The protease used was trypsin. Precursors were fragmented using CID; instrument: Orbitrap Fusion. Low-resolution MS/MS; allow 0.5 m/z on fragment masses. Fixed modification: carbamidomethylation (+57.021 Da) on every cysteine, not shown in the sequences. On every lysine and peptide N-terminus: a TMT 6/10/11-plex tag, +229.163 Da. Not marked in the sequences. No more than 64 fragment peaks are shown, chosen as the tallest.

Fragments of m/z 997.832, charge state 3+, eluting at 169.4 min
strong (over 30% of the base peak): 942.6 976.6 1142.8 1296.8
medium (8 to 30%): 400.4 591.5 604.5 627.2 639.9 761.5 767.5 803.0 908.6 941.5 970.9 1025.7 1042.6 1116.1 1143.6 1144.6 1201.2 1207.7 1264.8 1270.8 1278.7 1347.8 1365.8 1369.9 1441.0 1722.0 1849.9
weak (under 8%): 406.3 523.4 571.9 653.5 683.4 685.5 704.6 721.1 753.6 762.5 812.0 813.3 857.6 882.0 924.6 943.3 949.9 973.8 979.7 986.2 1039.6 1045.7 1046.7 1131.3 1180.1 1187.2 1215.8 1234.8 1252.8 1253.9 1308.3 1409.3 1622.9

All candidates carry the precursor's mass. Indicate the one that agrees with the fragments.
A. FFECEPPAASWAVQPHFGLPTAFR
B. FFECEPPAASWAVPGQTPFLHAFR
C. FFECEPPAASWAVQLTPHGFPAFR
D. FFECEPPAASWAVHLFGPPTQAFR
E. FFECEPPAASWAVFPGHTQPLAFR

Which one? A, FFECEPPAASWAVQPHFGLPTAFR. Matched ions (b and y): 33 for A, 21 for B, 23 for C, 21 for D and 21 for E.

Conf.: very strong
Assignments: y10 at 1142.8 | y18 2+ at 976.6 | b5 at 942.6 | y11 at 1270.8 | y8 at 908.6 | y19 2+ at 1025.7 | b19 2+ at 1201.2 | b14 at 1849.9 | y7 at 761.5 | y5 at 591.5 | b9 at 1278.7 | b17 2+ at 1116.1 | b10 at 1365.8 | y10 isotope at 1143.6 | y12 at 1369.9 | b8 2+ at 604.5 | b10-H2O at 1347.8 | b8 at 1207.7 | b9 2+ at 639.9 | b13 at 1722.0 | y13 at 1441.0 | b16 2+ at 1042.6 | b12-H2O 2+ at 803.0 | y11-NH3 at 1253.9 | y9 2+ at 523.4 | y23 2+ at 1308.3 | y9 at 1045.7 | b12 2+ at 812.0 | y10 2+ at 571.9 | b12 at 1622.9 | b3 at 653.5 | b23 2+ at 1409.3 | b5-H2O at 924.6 | b6 at 1039.6 | y13 2+ at 721.1 | y12 2+ at 685.5 | y7 isotope at 762.5 | y6 at 704.6 | y22 2+ at 1234.8 | y9 isotope at 1046.7 | y15 2+ at 857.6 | y11-H2O at 1252.8